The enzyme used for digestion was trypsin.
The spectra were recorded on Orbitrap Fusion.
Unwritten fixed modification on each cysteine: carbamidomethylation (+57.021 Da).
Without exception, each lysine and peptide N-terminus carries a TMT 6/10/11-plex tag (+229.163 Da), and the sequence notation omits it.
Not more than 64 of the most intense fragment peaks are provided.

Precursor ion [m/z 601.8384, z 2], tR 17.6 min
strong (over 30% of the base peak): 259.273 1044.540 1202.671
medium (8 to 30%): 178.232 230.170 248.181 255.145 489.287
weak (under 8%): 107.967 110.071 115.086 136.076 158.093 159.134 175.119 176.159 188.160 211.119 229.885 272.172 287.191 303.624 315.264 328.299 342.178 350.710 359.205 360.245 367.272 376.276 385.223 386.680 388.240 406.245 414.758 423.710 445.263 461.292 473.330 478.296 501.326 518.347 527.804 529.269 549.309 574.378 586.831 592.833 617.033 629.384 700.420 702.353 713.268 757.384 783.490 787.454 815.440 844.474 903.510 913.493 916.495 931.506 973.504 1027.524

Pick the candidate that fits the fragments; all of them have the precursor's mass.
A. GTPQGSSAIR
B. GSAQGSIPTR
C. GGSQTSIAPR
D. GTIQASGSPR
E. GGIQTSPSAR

D
For the b and y ions, the match counts are 5 for A, 4 for B, 5 for C, 14 for D and 3 for E.

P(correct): 99%
Peak annotations: y1 +R at 175.119, y2 +P at 272.172, y3 +S at 359.205, y7 at 702.353, y8 +I at 815.440, y9 +T at 916.495, b1 +G at 287.191, b2 +T at 388.240, b3 +I at 501.326, b4 +Q at 629.384, b5 +A at 700.420, b6 +S at 787.454, b7 +G at 844.474, b8 +S at 931.506, y1-17 at 158.093, y2-17 at 255.145, y3-17 at 342.178, b8-18 at 913.493, a2 at 360.245, a3 at 473.330, a8 at 903.510, parent-18^2+ at 592.833, parent at 1202.671, whole tag at 230.170